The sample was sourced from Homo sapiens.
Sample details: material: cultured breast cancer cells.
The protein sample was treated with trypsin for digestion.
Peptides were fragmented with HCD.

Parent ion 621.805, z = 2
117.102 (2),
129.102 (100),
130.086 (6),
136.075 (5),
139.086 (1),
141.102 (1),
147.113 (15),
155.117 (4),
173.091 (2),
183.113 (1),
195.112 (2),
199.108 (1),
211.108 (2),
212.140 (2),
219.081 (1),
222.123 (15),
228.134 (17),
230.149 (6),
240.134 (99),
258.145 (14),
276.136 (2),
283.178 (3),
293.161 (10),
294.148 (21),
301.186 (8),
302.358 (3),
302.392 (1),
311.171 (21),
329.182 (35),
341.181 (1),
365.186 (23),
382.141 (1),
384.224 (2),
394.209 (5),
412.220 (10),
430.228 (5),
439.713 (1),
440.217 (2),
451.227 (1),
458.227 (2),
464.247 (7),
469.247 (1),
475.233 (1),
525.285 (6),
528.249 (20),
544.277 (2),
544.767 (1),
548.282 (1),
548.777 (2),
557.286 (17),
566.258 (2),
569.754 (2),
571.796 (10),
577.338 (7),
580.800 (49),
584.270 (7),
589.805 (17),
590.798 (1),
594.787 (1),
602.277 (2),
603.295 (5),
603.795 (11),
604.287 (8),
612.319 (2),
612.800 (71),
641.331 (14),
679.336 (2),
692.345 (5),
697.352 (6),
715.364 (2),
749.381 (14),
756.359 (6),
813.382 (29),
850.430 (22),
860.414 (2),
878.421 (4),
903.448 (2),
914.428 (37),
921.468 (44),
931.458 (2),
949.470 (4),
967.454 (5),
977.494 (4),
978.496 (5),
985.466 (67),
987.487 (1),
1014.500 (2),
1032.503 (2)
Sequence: EKATGDIYAM(+15.99)K
Posterior probability: 99%
Mods: oxidation on M10
Calculated mass: 1241.5962 Da
Explained intensity: 80%
Protein's organism: Homo sapiens
Observed mass: 1241.595 Da
Peaks accounted for: 147.113 [y1]; 294.148 [y2]; 365.186 [y3]; 528.249 [y4]; 641.331 [y5]; 756.359 [y6]; 813.382 [y7]; 914.428 [y8]; 985.466 [y9]; 557.286 [y10 2+]; 258.145 [b2]; 329.182 [b3]; 430.228 [b4]; 602.277 [b6]; 715.364 [b7]; 878.421 [b8]; 439.713 [b8 2+]; 949.470 [b9]; 475.233 [b9 2+]; 129.102 [y1-H2O]; 130.086 [y1-NH3]; 276.136 [y2-H2O]; 464.247 [y4-CH4SO]; 577.338 [y5-CH4SO]; 749.381 [y7-CH4SO]; 967.454 [y9-H2O]; 525.285 [y10-CH4SO 2+]; 548.282 [y10-H2O 2+]; 548.777 [y10-NH3 2+]; 240.134 [b2-H2O]; 311.171 [b3-H2O]; 412.220 [b4-H2O]; 584.270 [b6-H2O]; 697.352 [b7-H2O]; 860.414 [b8-H2O]; 931.458 [b9-H2O]; 1032.503 [b10-CH4SO]; 230.149 [a2]; 301.186 [a3]; 850.430 [a8]; 921.468 [a9]; 589.805 [precursor-CH4SO 2+]; 612.800 [precursor-H2O 2+]; 173.091 [int. AT]; 219.081 [int. AM(+15.99)]; 382.141 [int. YAM(+15.99)]; 136.075 [imm(Y)]